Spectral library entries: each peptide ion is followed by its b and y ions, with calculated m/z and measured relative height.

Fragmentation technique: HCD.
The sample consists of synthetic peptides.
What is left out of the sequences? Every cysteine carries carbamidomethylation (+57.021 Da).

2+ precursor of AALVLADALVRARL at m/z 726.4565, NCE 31
256.166 : 32 b_3
355.234 : 23 b_4
359.240 : 4 y_3
399.769 : 100 y_7++
457.283 : 8 y_8++
468.318 : 9 b_5
492.801 : 4 y_9++
598.877 : 8 y_11++
654.382 : 9 b_7
655.419 : 8 y_12++
660.909 : 13 b_13++
798.531 : 17 y_7
913.558 : 4 y_8
984.595 : 8 y_9
1097.679 : 6 y_10
1196.747 : 2 y_11

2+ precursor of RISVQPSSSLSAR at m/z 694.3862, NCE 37
175.119 : 100 y_1
456.293 : 11 b_4
584.352 : 67 b_5
804.421 : 89 y_8
932.480 : 22 y_9
942.500 : 33 b_9
1055.584 : 11 b_10
1118.580 : 44 y_11
1142.616 : 11 b_11
1213.654 : 22 b_12
1231.664 : 44 y_12

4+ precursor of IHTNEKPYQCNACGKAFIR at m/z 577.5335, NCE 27
175.119 : 4 y_1
251.150 : 33 b_2
352.198 : 4 b_3
426.231 : 4 y_7++
461.750 : 4 y_8++
506.309 : 9 y_4
528.919 : 18 y_13+++
571.617 : 9 y_14+++
595.283 : 4 b_5
598.787 : 5 y_10++
636.296 : 2 b_10++
652.645 : 11 y_16+++
662.816 : 7 y_11++
686.328 : 100 y_17+++
691.425 : 5 y_6
732.014 : 9 y_18+++
744.348 : 7 y_12++
792.874 : 35 y_13++
851.456 : 4 y_7
856.922 : 4 y_14++